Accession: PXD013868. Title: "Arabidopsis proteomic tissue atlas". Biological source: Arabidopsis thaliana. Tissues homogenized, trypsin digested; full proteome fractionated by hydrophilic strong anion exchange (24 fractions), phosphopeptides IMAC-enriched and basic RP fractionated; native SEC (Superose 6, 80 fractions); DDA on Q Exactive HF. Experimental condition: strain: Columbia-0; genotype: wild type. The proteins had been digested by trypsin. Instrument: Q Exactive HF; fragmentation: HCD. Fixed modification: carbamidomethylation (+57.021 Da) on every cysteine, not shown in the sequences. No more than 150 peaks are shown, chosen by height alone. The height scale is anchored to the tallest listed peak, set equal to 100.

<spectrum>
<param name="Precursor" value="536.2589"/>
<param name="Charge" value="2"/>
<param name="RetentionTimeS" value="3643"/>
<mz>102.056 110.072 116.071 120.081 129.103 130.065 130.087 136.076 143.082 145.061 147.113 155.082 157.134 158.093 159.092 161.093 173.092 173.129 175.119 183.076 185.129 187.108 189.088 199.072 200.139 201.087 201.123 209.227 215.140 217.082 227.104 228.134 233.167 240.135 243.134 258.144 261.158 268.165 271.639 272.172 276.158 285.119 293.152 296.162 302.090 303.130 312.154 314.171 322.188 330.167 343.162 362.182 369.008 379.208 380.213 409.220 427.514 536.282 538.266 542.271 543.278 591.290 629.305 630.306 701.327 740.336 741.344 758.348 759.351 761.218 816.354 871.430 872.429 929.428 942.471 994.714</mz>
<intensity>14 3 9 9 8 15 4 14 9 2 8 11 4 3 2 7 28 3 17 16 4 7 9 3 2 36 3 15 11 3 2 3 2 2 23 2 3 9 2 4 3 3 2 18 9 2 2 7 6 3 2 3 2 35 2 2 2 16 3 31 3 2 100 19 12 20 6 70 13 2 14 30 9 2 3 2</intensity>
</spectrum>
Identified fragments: a1+ = 102.06 | Imm-F = 120.08 | Imm-Y = 136.08 | internal AL-CO = 157.13 | y1-NH3+ = 158.09 | a2+ = 173.09 | y1+ = 175.12 | b2-H2O+ = 183.08 | internal AL = 185.13 | internal ES-CO = 189.09 | internal ES-H2O = 199.07 | b2+ = 201.09 | internal LE-CO = 215.14 | internal ES = 217.08 | internal LE = 243.13 | y4++ = 271.64 | b3-H2O+ = 296.16 | internal LES-H2O = 312.15 | b3+ = 314.17 | y2+ = 322.19 | internal LES = 330.17 | y3-NH3+ = 362.18 | y3+ = 379.21 | y3+ M+1 = 380.21 | y4+ = 542.27 | y4+ M+1 = 543.28 | y5+ = 629.31 | y5+ M+1 = 630.31 | y6-H2O+ = 740.34 | y6-H2O+ M+1 = 741.34 | y6+ = 758.35 | y6+ M+1 = 759.35 | y7+ = 871.43 | y7+ M+1 = 872.43 | y8+ = 942.47
Candidates, best first: {"EALESYGFR": "99%"}
Modifications: none; Monoisotopic mass: 1070.5033 Da; Error: -0.0 ppm; Explained intensity: 73%; Backbone bonds with an ion: 8 of 8; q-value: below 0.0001; Observed mass: 1070.503 Da; Residues the ladder does not order: none
Probably mixed in: GSLDYESFR/2 at m/z 537.25, with b2+ = 145.06 | b3+ = 258.14 | y3+ = 409.22 | y4+ = 538.27 | y5+ = 701.33 | y6+ = 816.35